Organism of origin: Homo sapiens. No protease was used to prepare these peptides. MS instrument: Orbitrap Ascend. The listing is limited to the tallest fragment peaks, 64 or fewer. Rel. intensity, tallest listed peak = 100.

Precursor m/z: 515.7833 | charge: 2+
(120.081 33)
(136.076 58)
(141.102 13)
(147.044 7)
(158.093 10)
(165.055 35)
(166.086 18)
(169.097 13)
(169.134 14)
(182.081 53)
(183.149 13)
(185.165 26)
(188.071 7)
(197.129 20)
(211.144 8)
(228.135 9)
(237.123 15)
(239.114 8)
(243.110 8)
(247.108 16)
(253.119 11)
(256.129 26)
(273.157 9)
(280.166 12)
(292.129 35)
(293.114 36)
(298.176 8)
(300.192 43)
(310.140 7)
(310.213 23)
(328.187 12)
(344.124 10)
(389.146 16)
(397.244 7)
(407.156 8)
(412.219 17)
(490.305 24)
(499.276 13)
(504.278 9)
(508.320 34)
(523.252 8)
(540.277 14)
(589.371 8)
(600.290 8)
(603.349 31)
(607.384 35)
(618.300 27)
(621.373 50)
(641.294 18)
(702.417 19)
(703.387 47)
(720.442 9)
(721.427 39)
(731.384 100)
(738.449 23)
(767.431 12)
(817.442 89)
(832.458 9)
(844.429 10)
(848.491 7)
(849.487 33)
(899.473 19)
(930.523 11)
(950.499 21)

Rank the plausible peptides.
  VPIPTVNQY, probability 98%

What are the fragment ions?
imm. Y: 136.076
a2: 169.134
y1: 182.081
b2: 197.129
int. PTV-H2O: 280.166
y2-H2O: 292.129
y2-NH3: 293.114
int. PTV: 298.176
y2: 310.140
b3: 310.213
y3-NH3: 407.156
int. PTVN: 412.219
b5-H2O: 490.305
b5: 508.320
y4: 523.252
int. PTVNQ: 540.277
b6-H2O: 589.371
b6: 607.384
b7: 721.427
b8-NH3: 832.458
b8: 849.487